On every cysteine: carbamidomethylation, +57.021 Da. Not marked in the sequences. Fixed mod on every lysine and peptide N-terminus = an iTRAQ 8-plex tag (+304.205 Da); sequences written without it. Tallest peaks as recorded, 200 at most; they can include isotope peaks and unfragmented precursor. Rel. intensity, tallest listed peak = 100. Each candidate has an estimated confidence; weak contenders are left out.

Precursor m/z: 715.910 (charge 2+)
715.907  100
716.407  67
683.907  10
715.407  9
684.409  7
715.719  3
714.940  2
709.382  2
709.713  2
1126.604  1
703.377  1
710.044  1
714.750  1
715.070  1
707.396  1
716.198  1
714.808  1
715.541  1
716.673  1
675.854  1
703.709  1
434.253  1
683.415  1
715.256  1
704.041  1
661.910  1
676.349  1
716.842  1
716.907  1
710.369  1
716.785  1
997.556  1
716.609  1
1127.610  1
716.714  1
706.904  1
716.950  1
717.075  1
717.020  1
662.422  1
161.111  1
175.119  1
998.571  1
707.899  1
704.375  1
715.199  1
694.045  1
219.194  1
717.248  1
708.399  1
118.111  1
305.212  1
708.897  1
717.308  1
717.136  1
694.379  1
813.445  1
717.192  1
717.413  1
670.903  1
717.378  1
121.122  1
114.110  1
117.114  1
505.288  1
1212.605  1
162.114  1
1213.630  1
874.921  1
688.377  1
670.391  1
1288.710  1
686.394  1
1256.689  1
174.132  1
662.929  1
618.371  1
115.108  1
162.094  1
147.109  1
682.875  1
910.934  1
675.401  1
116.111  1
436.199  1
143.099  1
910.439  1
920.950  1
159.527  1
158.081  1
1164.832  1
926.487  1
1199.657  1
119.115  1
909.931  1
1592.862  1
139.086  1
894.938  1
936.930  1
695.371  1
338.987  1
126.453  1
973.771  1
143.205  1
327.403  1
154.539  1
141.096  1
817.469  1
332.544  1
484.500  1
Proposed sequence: EAIQHM[+15.9949]IIR (prob. 95%)
Monoisotopic mass: 1429.8018 Da
Bonds covered: 4 of 8
From protein: sulfate adenylyltransferase (PHATRDRAFT_42282, B7GA44)
Position in protein: 266-274
Organism: Phaeodactylum tricornutum
Observed mass: 1429.805 Da
Annotated peaks:
114.110,reporter
115.108,reporter
116.111,reporter
117.114,reporter
118.111,reporter
119.115,reporter
121.122,reporter
175.119,y1
305.212,whole tag
434.253,b1
505.288,b2
618.371,b3
683.907,parent-CH4SO^2+
684.409,parent-CH4SO^2+ isotope
706.904,parent-H2O^2+
707.396,parent-NH3^2+
707.899,parent-NH3^2+ isotope
708.399,parent-NH3^2+ 2nd isotope
708.897,parent-NH3^2+ 3rd isotope
715.907,parent^2+
716.407,parent^2+ isotope
813.445,y6
997.556,y8
1126.604,b7-NH3
1127.610,b7-NH3 isotope
1256.689,b8

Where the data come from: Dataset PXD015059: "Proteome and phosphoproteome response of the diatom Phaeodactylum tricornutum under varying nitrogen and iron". Species: Phaeodactylum tricornutum. Sample conditions: material: cells. Proteins were digested with trypsin. Acquired on LTQ Orbitrap Velos.